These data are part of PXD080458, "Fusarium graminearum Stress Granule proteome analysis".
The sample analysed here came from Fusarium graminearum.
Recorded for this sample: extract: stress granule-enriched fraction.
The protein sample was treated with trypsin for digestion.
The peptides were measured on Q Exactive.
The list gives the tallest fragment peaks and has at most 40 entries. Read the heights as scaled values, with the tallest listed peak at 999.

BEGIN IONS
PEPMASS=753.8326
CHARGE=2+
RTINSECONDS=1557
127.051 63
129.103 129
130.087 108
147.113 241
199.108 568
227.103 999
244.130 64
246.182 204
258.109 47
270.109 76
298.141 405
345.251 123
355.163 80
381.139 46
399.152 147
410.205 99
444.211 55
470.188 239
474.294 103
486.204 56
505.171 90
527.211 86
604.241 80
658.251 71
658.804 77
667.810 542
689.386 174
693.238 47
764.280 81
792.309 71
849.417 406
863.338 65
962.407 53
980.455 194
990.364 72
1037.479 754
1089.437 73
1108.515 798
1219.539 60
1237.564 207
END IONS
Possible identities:
1. GDPEAGMC[Carbamidomethyl]SQEVVK	99%
Chemical formula: C60H99N17O24S2; Theoretical neutral mass: 1505.6490 Da; Share of listed intensity explained: 90%; Bond coverage: 11 of 13; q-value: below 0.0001; Source protein: KAP NTPase domain-containing protein (FUG_LOCUS511582, A0A2H3FCZ3); Protein positions: 237-250; Measured neutral mass: 1505.651 Da; Residues whose order the peaks leave open: G1-D2, S9-Q10
Fragment matches:
- 227.103: internal PE
- 1108.515: y10
- 1037.479: y9
- 199.108: internal PE-CO
- 667.810: y12 2+
- 849.417: y7
- 298.141: internal PEA
- 147.113: y1
- 470.188: b5
- 1237.564: y11
- 246.182: y2
- 980.455: y8
- 689.386: y6
- 399.152: b4
- 129.103: y1-H2O
- 345.251: y3
- 130.087: y1-NH3
- 474.294: y4
- 505.171: internal C[Carbamidomethyl]SQE
- 527.211: b6
- 355.163: internal PEAG
- 658.804: y12-H2O 2+
- 270.109: b3
- 658.251: b7
- 1219.539: y11-H2O
- 486.204: internal PEAGM
- 444.211: internal SQEV
- 258.109: internal QE
- 381.139: b4-H2O